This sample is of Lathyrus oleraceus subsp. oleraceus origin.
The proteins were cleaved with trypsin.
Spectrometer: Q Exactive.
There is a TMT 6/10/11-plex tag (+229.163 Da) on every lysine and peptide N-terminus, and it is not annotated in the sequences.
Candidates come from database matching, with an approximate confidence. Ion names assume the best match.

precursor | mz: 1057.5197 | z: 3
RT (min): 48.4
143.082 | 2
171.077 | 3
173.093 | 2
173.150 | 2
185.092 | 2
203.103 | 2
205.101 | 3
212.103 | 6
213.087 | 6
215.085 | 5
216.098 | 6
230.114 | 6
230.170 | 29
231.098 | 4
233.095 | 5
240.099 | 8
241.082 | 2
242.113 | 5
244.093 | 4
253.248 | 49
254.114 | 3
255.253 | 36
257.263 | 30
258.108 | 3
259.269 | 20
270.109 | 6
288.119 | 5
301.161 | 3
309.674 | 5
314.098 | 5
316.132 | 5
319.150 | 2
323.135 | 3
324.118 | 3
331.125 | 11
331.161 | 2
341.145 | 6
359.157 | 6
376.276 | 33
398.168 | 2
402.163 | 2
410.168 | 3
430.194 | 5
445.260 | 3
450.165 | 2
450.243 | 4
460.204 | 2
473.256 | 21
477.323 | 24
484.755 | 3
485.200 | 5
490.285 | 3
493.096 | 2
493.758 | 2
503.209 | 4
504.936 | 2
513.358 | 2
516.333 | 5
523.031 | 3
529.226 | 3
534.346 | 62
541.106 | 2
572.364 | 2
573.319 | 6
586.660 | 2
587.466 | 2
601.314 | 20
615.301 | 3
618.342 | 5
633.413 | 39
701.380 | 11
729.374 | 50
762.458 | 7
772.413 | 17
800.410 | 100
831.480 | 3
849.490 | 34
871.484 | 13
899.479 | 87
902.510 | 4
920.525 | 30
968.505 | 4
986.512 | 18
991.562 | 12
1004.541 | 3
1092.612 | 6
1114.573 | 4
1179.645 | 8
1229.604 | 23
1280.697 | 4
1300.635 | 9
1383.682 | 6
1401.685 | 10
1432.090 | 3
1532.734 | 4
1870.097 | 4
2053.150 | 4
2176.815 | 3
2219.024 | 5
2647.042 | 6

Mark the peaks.
800.410 [b6], 899.479 [b7], 534.346 [y3], 729.374 [b5], 633.413 [y4], 849.490 [y6], 376.276 [y1], 920.525 [y7], 230.170 [tag ion], 477.323 [y2], 1229.604 [b10], 473.256 [b3], 601.314 [b4], 986.512 [b8], 772.413 [a6], 871.484 [a7], 991.562 [y8], 331.125 [internal SQD], 701.380 [a5], 1401.685 [b12], 1300.635 [b11], 240.099 [internal EQ-18], 1179.645 [y10], 762.458 [y5], 1383.682 [b12-18], 213.087 [internal TE-18], 341.145 [internal TEQ-18], 212.103 [internal QT-18], 573.319 [a4], 359.157 [internal TEQ], 230.114 [internal QT], 1092.612 [y9], 216.098 [internal SQ], 270.109 [internal DAT-18], 288.119 [internal DAT], 233.095 [internal TM], 215.085 [internal TM-18], 430.194 [internal VSQD], 516.333 [y3-18], 968.505 [b8-18], 231.098 [internal TE], 1280.697 [y11], 1532.734 [b13], 1114.573 [b9], 244.093 [internal QD], 902.510 [y7-18], 205.101 [internal TM-28], 445.260 [a3], 831.480 [y6-18], 258.108 [internal EQ], 203.103 [internal TE-28], 331.161 [internal STAA], 460.204 [internal TEQT], 402.163 [internal SQDA], 173.093 [internal AT], 143.082 [internal AA]

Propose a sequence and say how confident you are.
GGEQQAVSQDATMTEQTSTAASEVGTK [0.99]